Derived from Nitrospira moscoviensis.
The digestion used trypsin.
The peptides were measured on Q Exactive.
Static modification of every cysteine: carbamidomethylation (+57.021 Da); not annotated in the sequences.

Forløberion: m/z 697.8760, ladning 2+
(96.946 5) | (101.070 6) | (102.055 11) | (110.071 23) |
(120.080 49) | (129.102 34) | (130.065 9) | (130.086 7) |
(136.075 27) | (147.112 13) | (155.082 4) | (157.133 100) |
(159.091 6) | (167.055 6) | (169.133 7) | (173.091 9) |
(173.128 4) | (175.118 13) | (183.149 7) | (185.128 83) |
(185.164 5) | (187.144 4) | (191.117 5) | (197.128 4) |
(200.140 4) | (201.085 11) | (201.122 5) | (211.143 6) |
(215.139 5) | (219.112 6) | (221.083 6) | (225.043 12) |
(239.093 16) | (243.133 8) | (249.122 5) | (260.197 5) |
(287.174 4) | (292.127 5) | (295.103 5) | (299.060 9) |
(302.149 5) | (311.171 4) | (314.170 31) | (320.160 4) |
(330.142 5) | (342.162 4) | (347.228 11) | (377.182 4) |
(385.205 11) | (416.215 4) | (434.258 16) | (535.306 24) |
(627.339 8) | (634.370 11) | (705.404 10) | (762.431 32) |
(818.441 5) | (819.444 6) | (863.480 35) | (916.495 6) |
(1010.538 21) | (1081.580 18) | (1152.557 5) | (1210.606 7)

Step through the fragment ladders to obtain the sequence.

For precursor m/z 697.8760 and charge 2+: neutral mass 1393.737 Da.

Reading from the C-terminal end, the y series starts at water plus a proton (19.018):
y1 147.112: +128.094 = K
y2 260.197: +113.085 = L/I
y3 347.228: +87.031 = S
y4 434.258: +87.030 = S
y5 535.306: +101.048 = T
y6 634.370: +99.064 = V
y7 705.404: +71.034 = A
y8 762.431: +57.027 = G
y9 863.480: +101.049 = T
y10 1010.538: +147.058 = F
y11 1081.580: +71.042 = A
The whole peptide (MH+) lies 313.16 above the last y ion, matching residues not identified by this step

b series | from N-terminus | start H+ (1.007):
b2 185.128: +184.121 = a gap consistent with A + L/I
b3 314.170: +129.042 = E
b4 385.205: +71.035 = A

Putting the steps together: [184.121]EAFTGAVTSSLK. This is not a full sequence. L stands for leucine or isoleucine, which have the same mass.

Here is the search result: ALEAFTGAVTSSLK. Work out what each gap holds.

- AL: calculated 184.121, observed 184.121
Total: 1393.745 Da calculated, 1393.737 Da from the precursor.

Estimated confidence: firm
Peak annotations: a2 157.133, b2 185.128, Imm-F 120.080, y9 863.480, y1-H2O 129.102, y8 762.431, b3 314.170, y5 535.306, y10 1010.538, y11 1081.580, y4 434.258, y1 147.112, y3 347.228, internal EA 201.085, Imm-E 102.055, b4 385.205, y6 634.370, y7 705.404, internal EA-CO 173.091, internal LE 243.133, y1-NH3 130.086, internal AF 219.112, internal VT 201.122, internal LE-CO 215.139, y2 260.197, internal AFT-H2O 302.149, internal AF-CO 191.117, internal FT 249.122, internal VT-CO 173.128, internal AFTG 377.182, internal AFT 320.160